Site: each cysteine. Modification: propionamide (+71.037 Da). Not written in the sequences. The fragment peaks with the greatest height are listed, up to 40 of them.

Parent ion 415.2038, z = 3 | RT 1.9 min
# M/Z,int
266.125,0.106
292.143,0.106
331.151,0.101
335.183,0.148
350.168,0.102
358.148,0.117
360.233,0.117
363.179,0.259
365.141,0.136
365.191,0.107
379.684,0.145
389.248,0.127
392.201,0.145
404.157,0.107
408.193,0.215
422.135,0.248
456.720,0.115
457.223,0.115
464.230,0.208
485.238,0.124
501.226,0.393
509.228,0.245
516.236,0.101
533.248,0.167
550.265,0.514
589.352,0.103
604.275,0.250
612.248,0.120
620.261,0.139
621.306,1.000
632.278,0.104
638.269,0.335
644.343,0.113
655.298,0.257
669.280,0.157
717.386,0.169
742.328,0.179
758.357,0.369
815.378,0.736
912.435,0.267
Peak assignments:
550.265  y4
621.306  y5 +A
758.357  y6 +H
379.684  y6^2+
815.378  y7 +G
408.193  y7^2+
912.435  y8 +P
456.720  y8^2+
604.275  y5-NH3
266.125  GHA internal
363.179  PGHA internal
404.157  CTQ internal
638.269  PGHACT internal
457.223  y8^2+ M+1
Proposed sequence: MVTPGHACTQK
Assignment confidence: 99%
Other candidates: none
Chemical formula: C51H86N16O16S2; Calculated mass: 1242.5849 Da; Error: +3.7 ppm; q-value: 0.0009; Protein match: Fructose-bisphosphate aldolase A (ALDOA, P04075); Location: 233-243; Taxon: Homo sapiens; Neutral mass: 1242.590 Da

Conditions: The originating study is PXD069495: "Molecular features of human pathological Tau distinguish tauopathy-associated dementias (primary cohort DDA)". Derived from Homo sapiens. Experimental condition: material: cerebral cortex; clinical group: Alzheimer disease; extract: sarkosyl-insoluble fraction. Digestion protease: trypsin. The spectra were recorded on timsTOF Pro.